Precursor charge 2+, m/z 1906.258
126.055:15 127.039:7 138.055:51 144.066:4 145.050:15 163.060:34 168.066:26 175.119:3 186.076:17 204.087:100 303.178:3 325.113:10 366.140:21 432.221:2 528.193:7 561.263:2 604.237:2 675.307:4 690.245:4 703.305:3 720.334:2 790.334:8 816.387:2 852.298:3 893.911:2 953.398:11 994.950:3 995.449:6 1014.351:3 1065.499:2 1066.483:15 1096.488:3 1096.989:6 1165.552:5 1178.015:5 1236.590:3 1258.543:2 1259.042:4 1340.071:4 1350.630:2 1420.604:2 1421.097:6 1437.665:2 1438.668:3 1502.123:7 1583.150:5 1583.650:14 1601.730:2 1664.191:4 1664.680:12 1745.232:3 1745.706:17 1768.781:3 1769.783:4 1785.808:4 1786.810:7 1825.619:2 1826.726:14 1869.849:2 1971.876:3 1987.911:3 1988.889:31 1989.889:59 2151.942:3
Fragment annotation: -
Rank 1: no peptide assigned
Measured neutral mass: 3810.501 Da

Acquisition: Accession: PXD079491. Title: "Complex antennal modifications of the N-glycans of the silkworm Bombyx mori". The sample originates from Bombyx mori. Silkworm proteins, HILIC-enriched and trypsin-digested in solution (or gel bands in-gel digested), run on an Ultimate 3000 nano-HPLC with PepMap precolumn and a Q Exactive HF by LC-MS/MS. Recorded for this sample: extract: HILIC glycopeptide enrichment, trypsin in-solution digest. Digestion protease: trypsin. Run on Q Exactive HF, fragmented with HCD.